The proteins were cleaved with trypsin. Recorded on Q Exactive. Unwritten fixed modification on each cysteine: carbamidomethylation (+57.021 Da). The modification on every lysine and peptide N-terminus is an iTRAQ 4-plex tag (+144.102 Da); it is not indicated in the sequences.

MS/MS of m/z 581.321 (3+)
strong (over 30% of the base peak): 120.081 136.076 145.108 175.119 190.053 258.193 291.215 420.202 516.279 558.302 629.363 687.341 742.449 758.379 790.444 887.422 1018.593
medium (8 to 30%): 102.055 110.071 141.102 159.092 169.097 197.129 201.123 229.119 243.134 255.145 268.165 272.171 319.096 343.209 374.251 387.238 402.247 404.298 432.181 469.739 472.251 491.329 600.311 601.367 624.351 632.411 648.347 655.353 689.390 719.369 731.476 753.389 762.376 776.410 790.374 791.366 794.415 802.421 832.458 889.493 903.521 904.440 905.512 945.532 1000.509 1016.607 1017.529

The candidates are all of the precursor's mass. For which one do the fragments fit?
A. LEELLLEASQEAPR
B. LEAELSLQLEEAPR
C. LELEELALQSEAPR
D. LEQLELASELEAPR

Result: A, LEELLLEASQEAPR.

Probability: 99%
Peaks accounted for:
* 175.12 = y1
* 272.17 = y2
* 343.21 = y3
* 472.25 = y4
* 600.31 = y5
* 687.34 = y6
* 758.38 = y7
* 887.42 = y8
* 1000.51 = y9
* 258.19 = b1
* 387.24 = b2
* 516.28 = b3
* 629.36 = b4
* 742.45 = b5
* 255.15 = y2-NH3
* 601.37 = a4
* 102.06 = imm(E)
* 145.11 = whole tag